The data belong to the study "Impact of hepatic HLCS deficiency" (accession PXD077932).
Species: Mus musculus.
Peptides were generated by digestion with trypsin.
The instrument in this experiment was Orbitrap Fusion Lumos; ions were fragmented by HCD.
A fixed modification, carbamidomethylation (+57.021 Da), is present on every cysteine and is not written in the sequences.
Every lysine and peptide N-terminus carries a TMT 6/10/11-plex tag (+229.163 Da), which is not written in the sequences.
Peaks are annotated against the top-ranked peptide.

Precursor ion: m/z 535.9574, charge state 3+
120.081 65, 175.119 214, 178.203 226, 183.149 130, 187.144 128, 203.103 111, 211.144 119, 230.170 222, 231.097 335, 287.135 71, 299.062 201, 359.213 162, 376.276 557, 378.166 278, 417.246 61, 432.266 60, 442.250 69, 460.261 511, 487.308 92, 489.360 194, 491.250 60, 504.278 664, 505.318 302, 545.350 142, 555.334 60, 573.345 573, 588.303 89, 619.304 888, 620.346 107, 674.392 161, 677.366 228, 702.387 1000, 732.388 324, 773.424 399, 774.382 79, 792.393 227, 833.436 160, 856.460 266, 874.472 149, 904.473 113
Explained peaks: y1 +R = 175.119 | y3 +LE = 417.246 | y4 +S = 504.278 | y5 +D = 619.304 | y6 +L = 732.388 | y7 +T = 833.436 | y8 +A = 904.473 | b1 +E = 359.213 | b2 +T = 460.261 | b3 +L = 573.345 | b4 +E = 702.387 | b5 +A = 773.424 | b6 +T = 874.472 | y2-NH3 = 287.135 | b2-H2O = 442.250 | b3-H2O = 555.334 | b6-H2O = 856.460 | a2 = 432.266 | a3 = 545.350 | a4 = 674.392 | intact tag = 230.170
Potential peptides: {"ETLEATLDSLER": "99%"}
PTMs: only the fixed ones
Elemental formula: C65[13C]4H117N16[15N]O26
Calculated monoisotopic mass: 1604.8460 Da
Share of listed intensity explained: 64%
Bond coverage: 10 of 11
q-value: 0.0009
From protein: Methyltransferase like 27 (Mettl27, Q8BGM4)
Protein positions: 179-190
Neutral mass: 1604.850 Da
Stretches of unproven order: L10-E11